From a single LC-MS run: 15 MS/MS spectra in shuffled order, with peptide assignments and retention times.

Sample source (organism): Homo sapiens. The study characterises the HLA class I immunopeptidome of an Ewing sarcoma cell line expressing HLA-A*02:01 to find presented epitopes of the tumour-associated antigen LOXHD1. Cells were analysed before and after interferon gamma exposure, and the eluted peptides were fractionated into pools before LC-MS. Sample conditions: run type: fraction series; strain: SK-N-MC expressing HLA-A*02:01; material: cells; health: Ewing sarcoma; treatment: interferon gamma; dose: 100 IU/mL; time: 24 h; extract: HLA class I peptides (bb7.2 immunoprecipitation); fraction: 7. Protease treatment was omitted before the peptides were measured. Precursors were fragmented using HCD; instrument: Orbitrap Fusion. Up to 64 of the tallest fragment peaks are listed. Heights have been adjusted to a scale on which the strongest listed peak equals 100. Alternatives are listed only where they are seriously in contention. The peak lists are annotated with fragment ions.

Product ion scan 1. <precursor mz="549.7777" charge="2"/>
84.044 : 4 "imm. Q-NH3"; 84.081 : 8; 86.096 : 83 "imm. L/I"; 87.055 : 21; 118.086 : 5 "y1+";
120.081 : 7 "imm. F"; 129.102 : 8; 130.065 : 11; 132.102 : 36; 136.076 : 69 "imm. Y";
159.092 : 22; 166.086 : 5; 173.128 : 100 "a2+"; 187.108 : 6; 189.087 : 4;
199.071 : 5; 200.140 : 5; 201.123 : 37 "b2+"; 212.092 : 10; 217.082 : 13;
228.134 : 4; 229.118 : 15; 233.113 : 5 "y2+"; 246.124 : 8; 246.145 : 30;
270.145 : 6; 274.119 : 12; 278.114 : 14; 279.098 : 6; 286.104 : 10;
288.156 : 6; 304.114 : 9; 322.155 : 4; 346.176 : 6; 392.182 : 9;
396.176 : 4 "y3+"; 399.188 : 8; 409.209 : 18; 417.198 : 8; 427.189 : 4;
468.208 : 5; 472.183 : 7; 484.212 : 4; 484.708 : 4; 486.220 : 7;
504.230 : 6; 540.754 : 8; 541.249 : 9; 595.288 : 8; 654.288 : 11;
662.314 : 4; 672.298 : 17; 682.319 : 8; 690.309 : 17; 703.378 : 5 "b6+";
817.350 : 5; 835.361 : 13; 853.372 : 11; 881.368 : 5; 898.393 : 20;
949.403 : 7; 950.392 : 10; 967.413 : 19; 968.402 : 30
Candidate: SLQQFVYDV
Estimated probability: 85%
Next best: anything else 15%
Looks chimeric with: SLSESWYNL/2 at m/z 549.76, with y1+ 132.10, y2+ 246.15, b3+ 288.16, y3+ 409.21, b4+ 417.20, b5+ 504.23, y4+ 595.29, y5+ 682.32, b6+ 690.31, b7+ 853.37, y7+ 898.39, b8+ 967.41
Retention time: 89.1 min

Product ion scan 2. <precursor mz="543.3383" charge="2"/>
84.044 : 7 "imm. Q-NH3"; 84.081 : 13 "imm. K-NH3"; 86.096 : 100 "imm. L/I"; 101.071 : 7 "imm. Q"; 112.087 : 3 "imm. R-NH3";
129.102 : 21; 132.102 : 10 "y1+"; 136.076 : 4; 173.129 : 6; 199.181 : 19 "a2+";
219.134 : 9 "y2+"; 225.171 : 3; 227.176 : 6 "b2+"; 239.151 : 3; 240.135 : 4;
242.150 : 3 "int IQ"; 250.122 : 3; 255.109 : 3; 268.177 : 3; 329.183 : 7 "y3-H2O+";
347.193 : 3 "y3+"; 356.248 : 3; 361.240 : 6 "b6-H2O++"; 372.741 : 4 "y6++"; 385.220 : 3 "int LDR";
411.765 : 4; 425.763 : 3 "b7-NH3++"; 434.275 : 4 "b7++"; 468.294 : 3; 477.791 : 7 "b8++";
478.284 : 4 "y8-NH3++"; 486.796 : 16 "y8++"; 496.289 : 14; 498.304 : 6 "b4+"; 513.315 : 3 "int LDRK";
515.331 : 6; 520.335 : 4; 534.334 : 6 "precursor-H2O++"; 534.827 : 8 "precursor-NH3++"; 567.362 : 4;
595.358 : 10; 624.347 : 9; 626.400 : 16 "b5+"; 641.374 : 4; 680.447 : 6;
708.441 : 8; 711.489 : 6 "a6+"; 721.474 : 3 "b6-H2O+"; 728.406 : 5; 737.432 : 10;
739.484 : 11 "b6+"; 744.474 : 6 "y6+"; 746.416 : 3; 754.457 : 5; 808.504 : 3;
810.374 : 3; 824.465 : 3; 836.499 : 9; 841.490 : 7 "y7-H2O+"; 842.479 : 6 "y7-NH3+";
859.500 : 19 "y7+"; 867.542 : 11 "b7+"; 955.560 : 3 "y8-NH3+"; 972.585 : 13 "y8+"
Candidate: ILDRKIQSL
Estimated probability: 99%
Next best: none
Retention time: 43.4 min

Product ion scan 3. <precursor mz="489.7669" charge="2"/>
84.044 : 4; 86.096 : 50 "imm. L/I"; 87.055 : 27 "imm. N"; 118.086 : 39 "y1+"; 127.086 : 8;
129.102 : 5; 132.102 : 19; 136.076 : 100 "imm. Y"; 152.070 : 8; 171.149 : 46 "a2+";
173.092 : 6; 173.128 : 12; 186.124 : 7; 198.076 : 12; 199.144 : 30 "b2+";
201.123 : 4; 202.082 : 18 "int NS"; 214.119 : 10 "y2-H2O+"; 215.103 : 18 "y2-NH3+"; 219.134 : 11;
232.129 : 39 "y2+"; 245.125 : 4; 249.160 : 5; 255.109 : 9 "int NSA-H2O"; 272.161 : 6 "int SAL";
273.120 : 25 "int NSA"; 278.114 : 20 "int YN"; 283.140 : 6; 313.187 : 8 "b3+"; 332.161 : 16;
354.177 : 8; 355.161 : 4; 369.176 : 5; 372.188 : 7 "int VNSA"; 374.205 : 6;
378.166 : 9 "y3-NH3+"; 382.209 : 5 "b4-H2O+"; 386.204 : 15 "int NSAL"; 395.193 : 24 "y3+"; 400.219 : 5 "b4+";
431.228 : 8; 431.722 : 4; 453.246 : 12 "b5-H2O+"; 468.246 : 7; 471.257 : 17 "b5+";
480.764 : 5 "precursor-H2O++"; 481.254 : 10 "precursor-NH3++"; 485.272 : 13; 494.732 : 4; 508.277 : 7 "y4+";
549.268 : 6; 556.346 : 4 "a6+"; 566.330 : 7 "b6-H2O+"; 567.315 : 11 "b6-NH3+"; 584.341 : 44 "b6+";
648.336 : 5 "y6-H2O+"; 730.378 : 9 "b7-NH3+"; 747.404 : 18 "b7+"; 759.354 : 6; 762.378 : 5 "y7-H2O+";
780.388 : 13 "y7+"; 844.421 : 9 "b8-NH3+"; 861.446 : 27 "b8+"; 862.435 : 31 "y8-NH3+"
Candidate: VVNSALYNV
Estimated probability: 99%
Next best: none
Retention time: 63.0 min

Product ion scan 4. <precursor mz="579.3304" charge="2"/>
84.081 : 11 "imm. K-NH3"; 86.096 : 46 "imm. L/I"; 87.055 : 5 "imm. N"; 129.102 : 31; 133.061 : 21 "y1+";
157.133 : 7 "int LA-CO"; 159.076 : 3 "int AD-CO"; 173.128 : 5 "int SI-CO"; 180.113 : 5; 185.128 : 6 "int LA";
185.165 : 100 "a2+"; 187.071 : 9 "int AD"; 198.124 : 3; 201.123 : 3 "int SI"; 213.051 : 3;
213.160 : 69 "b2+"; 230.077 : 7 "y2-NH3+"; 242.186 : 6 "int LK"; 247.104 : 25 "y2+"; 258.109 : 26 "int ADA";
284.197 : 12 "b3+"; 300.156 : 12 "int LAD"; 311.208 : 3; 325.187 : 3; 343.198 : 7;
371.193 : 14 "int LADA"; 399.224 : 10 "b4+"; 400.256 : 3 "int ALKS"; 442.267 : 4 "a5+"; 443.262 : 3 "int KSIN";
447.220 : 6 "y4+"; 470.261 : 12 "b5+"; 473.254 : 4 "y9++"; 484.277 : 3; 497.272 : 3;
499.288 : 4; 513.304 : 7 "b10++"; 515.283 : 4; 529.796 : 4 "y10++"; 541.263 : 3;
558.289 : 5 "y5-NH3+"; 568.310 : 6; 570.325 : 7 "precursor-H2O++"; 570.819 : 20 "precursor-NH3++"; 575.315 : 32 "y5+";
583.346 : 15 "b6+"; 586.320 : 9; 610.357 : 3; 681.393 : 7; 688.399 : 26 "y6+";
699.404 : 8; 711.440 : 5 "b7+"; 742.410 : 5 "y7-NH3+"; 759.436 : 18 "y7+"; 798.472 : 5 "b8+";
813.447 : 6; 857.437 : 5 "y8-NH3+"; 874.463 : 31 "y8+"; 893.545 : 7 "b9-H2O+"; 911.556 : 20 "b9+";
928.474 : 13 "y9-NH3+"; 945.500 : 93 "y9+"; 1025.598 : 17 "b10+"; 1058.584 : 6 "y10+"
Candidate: VLADALKSINN
Estimated probability: 99%
Next best: none
Retention time: 56.7 min

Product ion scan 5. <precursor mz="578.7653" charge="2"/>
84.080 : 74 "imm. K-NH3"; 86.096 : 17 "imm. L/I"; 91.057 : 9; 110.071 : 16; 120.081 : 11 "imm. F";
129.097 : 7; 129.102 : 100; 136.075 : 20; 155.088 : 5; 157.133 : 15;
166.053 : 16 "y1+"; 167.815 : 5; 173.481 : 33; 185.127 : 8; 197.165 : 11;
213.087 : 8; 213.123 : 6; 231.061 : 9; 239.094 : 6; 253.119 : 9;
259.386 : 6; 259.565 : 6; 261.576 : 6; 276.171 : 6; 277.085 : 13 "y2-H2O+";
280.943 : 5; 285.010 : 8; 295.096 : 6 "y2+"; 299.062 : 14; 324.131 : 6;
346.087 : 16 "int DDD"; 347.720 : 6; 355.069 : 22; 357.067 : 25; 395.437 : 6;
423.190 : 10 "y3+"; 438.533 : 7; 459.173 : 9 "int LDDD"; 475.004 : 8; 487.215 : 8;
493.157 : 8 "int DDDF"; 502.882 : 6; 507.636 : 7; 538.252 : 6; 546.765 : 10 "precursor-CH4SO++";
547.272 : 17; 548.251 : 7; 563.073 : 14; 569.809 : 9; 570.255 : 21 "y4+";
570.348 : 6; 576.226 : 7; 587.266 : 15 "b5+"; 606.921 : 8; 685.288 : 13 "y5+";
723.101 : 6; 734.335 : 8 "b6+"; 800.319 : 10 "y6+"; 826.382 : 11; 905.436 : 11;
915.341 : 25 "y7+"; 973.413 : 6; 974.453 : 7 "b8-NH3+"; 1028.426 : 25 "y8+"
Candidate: KLDDDFKEM[+15.9949]
Estimated probability: 99%
Next best: none
Retention time: 31.2 min

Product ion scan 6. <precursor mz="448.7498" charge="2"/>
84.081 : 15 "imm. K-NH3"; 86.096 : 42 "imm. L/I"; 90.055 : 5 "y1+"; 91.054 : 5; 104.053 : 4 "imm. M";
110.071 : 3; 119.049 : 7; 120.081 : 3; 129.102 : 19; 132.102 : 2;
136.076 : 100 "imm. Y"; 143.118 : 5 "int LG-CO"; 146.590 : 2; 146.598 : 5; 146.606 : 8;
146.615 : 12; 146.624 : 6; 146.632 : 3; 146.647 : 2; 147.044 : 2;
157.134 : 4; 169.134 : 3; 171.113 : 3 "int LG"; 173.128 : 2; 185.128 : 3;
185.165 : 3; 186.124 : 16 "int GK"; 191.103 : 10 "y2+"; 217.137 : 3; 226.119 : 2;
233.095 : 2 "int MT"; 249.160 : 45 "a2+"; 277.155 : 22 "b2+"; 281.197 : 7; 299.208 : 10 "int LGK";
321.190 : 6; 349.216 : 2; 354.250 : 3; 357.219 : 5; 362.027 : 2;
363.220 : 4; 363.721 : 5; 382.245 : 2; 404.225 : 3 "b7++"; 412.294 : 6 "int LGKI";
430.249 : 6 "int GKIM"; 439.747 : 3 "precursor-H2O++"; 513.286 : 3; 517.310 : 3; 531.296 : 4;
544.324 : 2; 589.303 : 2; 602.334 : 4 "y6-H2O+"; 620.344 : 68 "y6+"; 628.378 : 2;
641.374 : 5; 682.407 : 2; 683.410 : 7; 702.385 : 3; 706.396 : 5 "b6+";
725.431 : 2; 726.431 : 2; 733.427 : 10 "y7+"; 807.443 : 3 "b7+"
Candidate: YLGKIMTA
Estimated probability: 95%
Next best: none
Retention time: 48.8 min

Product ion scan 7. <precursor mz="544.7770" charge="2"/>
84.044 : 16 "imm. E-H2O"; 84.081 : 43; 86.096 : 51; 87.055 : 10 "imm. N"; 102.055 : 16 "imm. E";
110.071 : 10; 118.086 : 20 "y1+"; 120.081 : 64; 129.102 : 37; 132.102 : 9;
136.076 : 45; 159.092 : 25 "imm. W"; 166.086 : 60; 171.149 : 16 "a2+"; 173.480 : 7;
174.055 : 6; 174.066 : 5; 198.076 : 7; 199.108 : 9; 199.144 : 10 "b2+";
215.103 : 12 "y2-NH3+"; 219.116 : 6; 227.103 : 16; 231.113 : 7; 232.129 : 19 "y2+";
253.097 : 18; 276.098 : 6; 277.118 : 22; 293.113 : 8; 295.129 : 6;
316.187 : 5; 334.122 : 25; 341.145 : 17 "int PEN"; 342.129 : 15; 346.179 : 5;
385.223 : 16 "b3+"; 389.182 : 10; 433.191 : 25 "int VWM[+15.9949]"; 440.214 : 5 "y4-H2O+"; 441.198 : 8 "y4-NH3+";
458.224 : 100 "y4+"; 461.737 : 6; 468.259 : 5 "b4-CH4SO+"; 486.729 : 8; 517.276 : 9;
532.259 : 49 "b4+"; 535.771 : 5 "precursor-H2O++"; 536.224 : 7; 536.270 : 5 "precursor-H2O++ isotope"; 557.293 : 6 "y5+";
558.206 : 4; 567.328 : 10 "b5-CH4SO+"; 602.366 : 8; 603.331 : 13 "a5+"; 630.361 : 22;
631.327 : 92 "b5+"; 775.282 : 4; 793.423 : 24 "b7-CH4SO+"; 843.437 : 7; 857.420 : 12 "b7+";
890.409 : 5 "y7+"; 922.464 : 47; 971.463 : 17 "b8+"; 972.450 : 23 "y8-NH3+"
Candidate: VVWM[+15.9949]VPENV
Estimated probability: 99%
Next best: none
Retention time: 82.1 min

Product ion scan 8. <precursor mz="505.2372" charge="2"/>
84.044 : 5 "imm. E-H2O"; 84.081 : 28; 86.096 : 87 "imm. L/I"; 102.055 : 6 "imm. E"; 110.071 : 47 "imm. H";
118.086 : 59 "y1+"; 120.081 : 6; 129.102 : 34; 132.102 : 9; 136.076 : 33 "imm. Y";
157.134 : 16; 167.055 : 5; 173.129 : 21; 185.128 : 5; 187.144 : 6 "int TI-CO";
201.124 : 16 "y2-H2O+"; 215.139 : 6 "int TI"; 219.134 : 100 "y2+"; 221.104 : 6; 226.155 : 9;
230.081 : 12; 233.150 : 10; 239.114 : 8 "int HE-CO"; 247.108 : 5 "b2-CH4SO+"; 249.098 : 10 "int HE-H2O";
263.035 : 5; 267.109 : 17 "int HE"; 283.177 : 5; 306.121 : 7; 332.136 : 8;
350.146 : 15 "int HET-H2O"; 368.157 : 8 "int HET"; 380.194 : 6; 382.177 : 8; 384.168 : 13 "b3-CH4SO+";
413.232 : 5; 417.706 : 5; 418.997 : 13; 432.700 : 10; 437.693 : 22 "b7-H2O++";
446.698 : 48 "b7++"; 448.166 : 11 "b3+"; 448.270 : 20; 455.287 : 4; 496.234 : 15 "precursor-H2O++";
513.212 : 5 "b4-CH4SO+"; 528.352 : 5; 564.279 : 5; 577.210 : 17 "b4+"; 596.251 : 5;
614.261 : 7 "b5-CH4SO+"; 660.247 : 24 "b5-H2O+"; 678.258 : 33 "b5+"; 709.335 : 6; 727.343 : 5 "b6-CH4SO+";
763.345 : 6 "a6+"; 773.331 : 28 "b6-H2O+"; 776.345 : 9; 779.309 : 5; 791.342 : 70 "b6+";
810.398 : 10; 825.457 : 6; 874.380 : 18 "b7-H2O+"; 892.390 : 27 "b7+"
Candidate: YM[+15.9949]HETITV
Estimated probability: 98%
Next best: none
Retention time: 40.0 min

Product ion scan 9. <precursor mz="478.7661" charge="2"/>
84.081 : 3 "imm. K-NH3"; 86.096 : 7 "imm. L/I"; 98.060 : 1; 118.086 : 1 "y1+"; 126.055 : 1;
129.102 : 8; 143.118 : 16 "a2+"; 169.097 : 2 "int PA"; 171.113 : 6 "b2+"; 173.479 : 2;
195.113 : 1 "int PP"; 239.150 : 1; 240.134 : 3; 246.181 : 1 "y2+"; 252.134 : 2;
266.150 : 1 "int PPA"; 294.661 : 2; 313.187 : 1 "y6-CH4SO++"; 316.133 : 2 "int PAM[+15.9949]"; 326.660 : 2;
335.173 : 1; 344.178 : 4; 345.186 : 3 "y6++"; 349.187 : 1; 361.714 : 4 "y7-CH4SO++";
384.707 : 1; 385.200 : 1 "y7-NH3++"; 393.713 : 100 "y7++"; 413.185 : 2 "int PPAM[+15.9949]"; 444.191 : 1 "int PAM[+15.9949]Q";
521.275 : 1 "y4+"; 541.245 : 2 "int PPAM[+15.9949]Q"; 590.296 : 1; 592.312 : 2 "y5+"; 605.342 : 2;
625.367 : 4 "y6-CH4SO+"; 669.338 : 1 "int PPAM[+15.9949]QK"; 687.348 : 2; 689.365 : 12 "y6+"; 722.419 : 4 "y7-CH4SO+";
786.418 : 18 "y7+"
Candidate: GLPPAM[+15.9949]QKV
Estimated probability: 99%
Next best: none
Retention time: 29.8 min

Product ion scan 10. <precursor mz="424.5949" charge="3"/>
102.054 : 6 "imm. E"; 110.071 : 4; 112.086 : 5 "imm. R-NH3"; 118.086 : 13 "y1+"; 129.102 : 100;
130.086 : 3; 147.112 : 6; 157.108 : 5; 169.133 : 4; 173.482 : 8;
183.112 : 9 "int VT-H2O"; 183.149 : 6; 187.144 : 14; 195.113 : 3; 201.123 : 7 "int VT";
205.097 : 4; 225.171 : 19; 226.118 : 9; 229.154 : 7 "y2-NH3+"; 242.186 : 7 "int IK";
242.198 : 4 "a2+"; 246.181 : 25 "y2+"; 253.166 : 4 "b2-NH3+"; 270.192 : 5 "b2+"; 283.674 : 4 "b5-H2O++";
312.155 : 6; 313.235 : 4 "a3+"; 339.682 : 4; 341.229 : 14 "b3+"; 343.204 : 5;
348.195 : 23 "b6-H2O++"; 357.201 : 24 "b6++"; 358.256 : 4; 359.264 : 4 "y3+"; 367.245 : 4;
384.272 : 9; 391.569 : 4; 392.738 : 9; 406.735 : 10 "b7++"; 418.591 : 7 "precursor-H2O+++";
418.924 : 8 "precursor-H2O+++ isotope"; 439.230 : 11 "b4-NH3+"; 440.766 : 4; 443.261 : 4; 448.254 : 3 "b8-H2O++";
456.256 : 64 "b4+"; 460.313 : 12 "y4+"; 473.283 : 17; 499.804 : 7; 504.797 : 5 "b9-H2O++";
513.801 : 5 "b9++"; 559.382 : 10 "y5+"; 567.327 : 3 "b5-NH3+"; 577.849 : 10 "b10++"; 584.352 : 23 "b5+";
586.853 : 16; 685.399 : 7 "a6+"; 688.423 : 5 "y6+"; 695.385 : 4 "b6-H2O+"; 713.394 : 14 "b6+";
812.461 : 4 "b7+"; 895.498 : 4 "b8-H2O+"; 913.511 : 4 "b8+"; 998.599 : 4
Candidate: RIADKEVTIKV
Estimated probability: 99%
Next best: none
Retention time: 38.2 min

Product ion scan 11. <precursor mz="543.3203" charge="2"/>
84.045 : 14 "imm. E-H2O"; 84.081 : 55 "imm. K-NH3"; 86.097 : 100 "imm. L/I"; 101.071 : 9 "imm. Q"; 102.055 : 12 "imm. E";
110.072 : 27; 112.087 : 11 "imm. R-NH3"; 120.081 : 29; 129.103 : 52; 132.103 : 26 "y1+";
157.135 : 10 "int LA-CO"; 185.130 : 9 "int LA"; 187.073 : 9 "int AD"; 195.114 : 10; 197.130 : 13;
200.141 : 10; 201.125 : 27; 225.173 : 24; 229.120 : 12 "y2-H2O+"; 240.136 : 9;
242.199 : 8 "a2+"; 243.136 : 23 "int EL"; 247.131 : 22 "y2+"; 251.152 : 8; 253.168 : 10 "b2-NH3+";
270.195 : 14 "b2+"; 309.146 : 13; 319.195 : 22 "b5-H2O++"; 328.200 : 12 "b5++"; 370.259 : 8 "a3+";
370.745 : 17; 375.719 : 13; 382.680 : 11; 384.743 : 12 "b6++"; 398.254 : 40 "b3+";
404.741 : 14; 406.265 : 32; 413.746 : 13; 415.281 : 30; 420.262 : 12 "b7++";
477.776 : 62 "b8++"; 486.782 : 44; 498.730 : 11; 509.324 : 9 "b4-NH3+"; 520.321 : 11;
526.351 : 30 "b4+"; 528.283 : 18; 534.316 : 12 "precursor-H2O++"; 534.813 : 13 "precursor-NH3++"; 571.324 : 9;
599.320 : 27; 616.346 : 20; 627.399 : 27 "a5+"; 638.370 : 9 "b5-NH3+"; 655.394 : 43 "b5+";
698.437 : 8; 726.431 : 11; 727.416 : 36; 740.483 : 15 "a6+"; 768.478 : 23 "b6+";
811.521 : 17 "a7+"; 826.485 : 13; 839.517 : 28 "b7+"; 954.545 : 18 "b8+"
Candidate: RIQKELADI
Estimated probability: 99%
Next best: none
Retention time: 40.9 min

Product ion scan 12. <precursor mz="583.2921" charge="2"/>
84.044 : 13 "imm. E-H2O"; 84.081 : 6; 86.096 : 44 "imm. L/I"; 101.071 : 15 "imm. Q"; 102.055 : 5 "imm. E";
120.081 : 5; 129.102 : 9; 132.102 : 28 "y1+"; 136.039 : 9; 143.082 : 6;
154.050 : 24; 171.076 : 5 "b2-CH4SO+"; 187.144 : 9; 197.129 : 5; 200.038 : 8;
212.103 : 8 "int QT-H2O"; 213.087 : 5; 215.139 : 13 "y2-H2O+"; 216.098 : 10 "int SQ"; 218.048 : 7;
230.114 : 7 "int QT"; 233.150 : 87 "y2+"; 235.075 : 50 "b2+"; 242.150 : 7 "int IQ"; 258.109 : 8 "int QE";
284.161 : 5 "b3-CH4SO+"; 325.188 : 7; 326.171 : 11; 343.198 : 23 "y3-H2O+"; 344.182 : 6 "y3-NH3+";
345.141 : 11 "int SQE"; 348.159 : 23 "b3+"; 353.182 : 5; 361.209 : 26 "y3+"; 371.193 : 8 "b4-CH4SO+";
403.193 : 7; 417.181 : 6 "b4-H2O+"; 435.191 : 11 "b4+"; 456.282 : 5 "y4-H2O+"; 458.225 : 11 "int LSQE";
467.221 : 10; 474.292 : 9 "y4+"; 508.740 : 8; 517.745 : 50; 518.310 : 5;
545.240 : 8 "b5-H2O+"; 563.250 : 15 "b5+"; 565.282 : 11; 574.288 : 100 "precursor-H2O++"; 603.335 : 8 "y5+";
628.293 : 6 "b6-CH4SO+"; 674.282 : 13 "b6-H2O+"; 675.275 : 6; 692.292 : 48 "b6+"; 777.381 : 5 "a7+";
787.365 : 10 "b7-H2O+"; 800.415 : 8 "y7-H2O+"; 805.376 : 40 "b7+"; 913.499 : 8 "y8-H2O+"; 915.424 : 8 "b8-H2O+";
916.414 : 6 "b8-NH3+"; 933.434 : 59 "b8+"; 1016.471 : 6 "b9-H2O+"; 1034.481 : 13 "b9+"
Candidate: SM[+15.9949]LSQEIQTL
Estimated probability: 99%
Next best: none
Retention time: 73.9 min

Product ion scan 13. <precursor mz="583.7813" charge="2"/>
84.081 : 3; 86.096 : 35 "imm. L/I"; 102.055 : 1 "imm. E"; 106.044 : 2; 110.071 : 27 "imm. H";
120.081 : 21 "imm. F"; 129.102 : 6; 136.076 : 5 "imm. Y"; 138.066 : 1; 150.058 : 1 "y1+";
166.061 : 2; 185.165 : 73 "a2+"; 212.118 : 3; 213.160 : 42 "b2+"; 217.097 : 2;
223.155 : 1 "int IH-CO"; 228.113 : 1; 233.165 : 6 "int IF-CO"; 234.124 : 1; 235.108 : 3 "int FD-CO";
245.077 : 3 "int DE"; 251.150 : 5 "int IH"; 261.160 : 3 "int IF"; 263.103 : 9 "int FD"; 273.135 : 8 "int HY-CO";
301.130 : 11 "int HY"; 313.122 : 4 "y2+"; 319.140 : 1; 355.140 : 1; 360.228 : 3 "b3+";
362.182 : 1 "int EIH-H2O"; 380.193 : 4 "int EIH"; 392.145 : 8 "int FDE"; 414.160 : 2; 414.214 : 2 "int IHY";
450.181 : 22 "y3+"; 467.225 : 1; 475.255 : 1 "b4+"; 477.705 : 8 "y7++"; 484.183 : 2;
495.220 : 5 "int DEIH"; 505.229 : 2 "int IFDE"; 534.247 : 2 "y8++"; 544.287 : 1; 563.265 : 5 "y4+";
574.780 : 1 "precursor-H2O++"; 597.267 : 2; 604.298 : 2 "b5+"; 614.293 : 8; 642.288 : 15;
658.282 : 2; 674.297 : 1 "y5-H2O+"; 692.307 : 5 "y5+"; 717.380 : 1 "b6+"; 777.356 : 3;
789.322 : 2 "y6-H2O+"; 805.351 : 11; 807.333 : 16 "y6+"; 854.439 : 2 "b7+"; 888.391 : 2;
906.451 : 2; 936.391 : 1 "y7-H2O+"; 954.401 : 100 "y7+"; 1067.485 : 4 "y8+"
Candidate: VIFDEIHYM
Estimated probability: 99%
Next best: none
Retention time: 80.6 min

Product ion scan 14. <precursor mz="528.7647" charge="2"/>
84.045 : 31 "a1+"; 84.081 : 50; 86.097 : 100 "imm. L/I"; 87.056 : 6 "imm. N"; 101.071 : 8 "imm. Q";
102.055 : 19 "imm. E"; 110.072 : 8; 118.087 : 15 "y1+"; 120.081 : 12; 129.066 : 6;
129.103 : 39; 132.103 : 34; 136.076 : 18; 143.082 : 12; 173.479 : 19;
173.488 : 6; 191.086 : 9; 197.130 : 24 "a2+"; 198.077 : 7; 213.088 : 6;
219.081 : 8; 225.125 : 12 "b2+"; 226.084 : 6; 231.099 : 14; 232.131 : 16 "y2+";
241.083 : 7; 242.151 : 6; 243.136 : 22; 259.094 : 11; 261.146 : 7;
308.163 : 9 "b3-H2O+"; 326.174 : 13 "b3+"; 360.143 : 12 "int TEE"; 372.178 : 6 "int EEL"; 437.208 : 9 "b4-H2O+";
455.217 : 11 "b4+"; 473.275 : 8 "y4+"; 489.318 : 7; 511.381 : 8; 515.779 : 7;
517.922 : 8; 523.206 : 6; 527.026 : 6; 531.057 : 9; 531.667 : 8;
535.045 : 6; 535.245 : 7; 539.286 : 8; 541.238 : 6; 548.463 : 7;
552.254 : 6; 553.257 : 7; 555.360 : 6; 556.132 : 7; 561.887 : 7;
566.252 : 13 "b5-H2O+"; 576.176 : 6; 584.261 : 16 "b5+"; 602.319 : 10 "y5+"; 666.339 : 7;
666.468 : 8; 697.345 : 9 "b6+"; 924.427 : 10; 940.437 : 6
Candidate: [-17.0265]-QLTEELQNV
Estimated probability: 99%
Next best: none
Retention time: 101.2 min

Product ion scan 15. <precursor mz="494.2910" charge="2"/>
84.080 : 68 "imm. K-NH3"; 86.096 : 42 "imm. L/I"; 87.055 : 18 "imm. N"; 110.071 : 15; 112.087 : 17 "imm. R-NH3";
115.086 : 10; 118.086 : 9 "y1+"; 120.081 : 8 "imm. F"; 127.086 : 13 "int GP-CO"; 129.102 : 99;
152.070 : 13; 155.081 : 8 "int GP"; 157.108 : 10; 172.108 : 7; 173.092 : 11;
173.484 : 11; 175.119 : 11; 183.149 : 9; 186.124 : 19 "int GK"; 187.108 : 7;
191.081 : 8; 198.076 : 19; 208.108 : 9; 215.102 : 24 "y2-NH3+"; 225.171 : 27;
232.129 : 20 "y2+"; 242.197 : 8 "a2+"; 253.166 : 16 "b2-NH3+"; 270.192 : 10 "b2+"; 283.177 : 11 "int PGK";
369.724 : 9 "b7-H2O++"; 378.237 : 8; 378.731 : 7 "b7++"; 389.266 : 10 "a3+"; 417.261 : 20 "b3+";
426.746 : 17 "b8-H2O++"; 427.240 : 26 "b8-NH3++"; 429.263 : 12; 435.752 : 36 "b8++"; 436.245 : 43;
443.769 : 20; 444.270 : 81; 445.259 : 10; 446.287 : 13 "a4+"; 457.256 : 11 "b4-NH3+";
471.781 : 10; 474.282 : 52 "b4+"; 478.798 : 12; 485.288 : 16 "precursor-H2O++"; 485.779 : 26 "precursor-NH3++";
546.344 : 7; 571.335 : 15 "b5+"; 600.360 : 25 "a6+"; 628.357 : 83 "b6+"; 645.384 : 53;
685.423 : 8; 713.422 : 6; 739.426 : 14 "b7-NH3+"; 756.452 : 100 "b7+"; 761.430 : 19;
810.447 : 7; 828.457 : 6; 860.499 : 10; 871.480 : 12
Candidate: RLFGPGKNV
Estimated probability: 99%
Next best: none
Retention time: 37.1 min